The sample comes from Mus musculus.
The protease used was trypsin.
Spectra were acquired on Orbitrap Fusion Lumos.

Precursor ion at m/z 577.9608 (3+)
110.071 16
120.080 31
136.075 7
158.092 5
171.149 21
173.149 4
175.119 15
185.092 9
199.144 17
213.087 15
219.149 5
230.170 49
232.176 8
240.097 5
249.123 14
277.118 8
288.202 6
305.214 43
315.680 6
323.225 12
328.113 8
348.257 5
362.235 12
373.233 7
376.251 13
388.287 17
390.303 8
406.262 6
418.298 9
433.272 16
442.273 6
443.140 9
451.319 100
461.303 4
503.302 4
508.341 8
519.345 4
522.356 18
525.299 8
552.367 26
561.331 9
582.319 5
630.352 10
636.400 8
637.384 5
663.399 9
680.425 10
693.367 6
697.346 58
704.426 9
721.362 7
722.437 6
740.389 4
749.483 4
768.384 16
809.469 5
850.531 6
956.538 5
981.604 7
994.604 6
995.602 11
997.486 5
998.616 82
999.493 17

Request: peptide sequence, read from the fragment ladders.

The precursor at m/z 577.9608 with charge 3+ has a neutral mass of 1730.861 Da.

y ions read from the C-terminal end; the starting point is water plus a proton (19.018):
y1 451.319: +432.301 = K(+304.21)
y2 522.356: +71.037 = A
y3 637.384: +115.028 = D
Step from the last y ion to MH+: 1094.48 = an unresolved gap

Stepping through the b ions from the N-terminus, beginning from a proton (1.007):
b1 362.235: +361.228 = G with the terminal +304.21
b2 525.299: +163.064 = Y
b3 582.319: +57.020 = G
b4 697.346: +115.027 = D
b5 768.384: +71.038 = A

Joining the ladders at b 768.384 and y 637.384: 327.11 = an unresolved gap

Combined: (tmtpro)-GYGDA[327.11]DAK(tmtpro). These steps give only the mass of each gap.

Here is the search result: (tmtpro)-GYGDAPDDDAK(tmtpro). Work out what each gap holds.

PDD accounts for the 327.11 gap (calc. 327.107).
The whole peptide comes to 1730.861 Da, against 1730.861 measured.

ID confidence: 99%
Interpreted peaks: 136.08 = imm. Y, 305.21 = cleaved tag, 328.11 = PDD internal, 362.24 = b1, 443.14 = PDDD internal, 451.32 = y1, 522.36 = y2, 525.30 = b2, 582.32 = b3, 637.38 = y3, 697.35 = b4, 740.39 = a5, 768.38 = b5